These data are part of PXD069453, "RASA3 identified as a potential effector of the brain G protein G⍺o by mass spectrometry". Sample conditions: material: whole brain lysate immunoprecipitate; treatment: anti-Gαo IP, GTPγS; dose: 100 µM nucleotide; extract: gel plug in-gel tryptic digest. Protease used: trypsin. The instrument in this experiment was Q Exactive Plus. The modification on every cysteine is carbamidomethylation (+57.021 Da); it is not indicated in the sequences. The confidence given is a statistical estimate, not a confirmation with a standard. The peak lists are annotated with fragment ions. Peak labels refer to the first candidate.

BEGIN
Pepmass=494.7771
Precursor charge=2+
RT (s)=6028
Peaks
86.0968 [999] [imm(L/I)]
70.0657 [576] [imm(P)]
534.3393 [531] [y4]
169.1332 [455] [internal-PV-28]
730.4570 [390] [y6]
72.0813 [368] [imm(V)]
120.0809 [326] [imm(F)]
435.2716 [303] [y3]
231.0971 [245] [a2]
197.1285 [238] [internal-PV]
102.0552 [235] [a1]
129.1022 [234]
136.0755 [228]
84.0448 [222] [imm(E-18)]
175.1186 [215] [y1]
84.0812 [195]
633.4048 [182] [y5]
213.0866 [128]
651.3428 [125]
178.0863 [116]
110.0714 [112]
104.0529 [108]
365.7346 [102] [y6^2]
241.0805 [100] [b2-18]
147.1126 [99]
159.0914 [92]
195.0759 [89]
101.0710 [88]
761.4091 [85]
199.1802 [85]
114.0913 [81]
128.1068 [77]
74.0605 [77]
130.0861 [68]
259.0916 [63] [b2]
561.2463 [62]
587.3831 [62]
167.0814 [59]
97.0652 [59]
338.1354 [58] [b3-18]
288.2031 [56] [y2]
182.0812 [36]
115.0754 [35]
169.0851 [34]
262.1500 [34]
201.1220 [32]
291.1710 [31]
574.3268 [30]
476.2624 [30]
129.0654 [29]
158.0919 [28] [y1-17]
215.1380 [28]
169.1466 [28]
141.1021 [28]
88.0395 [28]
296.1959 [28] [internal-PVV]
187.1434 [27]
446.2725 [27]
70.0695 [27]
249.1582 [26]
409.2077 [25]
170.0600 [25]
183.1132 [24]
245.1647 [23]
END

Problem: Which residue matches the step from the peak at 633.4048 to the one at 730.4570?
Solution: The residue mass of proline (P) is 97.0528, which matches the gap of 97.0522.

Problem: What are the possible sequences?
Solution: EEPVVFLR
Match probability: 99%

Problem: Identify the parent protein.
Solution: Paladin (Pald1, P70261), residues 168 to 175.